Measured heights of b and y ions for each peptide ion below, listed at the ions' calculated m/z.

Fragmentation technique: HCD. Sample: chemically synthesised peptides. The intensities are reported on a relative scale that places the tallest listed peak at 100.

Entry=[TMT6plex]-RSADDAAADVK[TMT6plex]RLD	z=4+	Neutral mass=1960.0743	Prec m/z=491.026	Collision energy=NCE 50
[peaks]
134.045/4% = y1, 193.639/14% = b1²⁺, 237.155/7% = b2²⁺, 247.129/3% = y2, 272.674/3% = b3²⁺, 330.187/43% = b4²⁺, 387.701/100% = b5²⁺, 403.230/5% = y3, 423.219/21% = b6²⁺, 430.282/12% = y5²⁺
458.738/19% = b7²⁺, 487.795/2% = y6²⁺, 494.256/5% = b8²⁺, 520.291/1% = b11³⁺, 523.314/5% = y7²⁺, 544.340/4% = b3, 551.770/19% = b9²⁺, 558.832/3% = y8²⁺, 594.351/3% = y9²⁺, 651.864/1% = y10²⁺
659.367/6% = b4, 774.394/11% = b5, 845.431/4% = b6, 916.469/2% = b7, 1102.533/3% = b9

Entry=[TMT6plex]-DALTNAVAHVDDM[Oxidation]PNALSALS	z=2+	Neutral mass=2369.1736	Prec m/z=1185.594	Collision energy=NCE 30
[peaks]
110.071/5% = imm. H, 219.134/5% = y2, 345.197/37% = b1, 416.234/16% = b2, 529.318/22% = b3, 611.343/25% = b10²⁺, 630.366/13% = b4, 668.857/20% = b11²⁺, 726.370/55% = b12²⁺, 744.409/20% = b5
772.420/26% = y8, 799.888/75% = b13²⁺, 815.446/41% = b6, 848.414/4% = b14²⁺, 905.436/45% = b15²⁺, 914.514/72% = b7, 940.954/100% = b16²⁺, 985.552/72% = b8, 997.496/86% = b17²⁺, 1041.012/38% = b18²⁺
1076.531/43% = b19²⁺, 1122.610/39% = b9, 1133.073/38% = b20²⁺, 1221.679/29% = b10, 1336.706/14% = b11, 1385.637/7% = y13, 1451.733/34% = b12, 1456.674/5% = y14, 1598.768/17% = b13

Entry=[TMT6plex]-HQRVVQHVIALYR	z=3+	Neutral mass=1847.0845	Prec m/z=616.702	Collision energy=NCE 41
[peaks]
175.119/100% = y1, 326.198/7% = b3²⁺, 338.182/5% = y2, 367.229/25% = b1, 375.732/4% = b4²⁺, 425.266/6% = b5²⁺, 451.266/4% = y3, 489.296/26% = b6²⁺, 495.288/9% = b2, 522.303/17% = y4
549.825/7% = y9²⁺, 557.825/59% = b7²⁺, 599.359/5% = y10²⁺, 607.359/31% = b8²⁺, 635.388/38% = y5, 663.901/16% = b9²⁺, 699.420/12% = b10²⁺, 734.456/20% = y6, 741.439/5% = y12²⁺, 755.962/6% = b11²⁺
837.494/5% = b12²⁺, 849.526/5% = b5, 871.515/13% = y7, 977.584/9% = b6, 999.573/4% = y8, 1098.642/6% = y9

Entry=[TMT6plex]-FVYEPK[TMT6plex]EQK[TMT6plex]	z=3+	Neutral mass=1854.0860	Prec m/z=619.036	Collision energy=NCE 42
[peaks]
376.276/33% = y1, 377.239/100% = b1, 476.307/58% = b2, 495.821/3% = y4²⁺, 504.334/28% = y2, 544.347/73% = y5²⁺, 608.869/9% = y6²⁺, 611.865/5% = b6²⁺, 633.377/20% = y3, 639.370/28% = b3
676.387/6% = b7²⁺, 690.400/15% = y7²⁺, 739.935/13% = y8²⁺, 740.416/22% = b8²⁺, 768.413/38% = b4, 865.466/2% = b5, 990.635/2% = y4, 1087.688/16% = y5, 1216.730/2% = y6, 1379.793/2% = y7

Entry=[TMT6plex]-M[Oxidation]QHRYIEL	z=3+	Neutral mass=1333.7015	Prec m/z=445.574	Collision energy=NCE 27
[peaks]
132.102/38% = y1, 261.145/2% = y2, 321.665/3% = b3²⁺, 377.206/1% = b1, 399.716/15% = b4²⁺, 481.247/26% = b5²⁺, 505.264/2% = b2, 537.292/2% = y4, 537.789/47% = b6²⁺, 602.311/100% = b7²⁺
693.393/4% = y5

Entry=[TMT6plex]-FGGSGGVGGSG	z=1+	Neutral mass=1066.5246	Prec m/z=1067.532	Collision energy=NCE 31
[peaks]
163.071/2% = y2, 220.093/1% = y3, 277.114/4% = y4, 376.183/5% = y5, 377.239/100% = b1, 433.204/3% = y6, 434.260/50% = b2, 490.226/3% = y7, 491.282/47% = b3, 577.258/2% = y8
578.314/59% = b4, 634.279/2% = y9, 635.335/39% = b5, 691.301/10% = y10, 692.357/97% = b6, 791.425/81% = b7, 848.446/38% = b8, 905.468/27% = b9, 992.500/23% = b10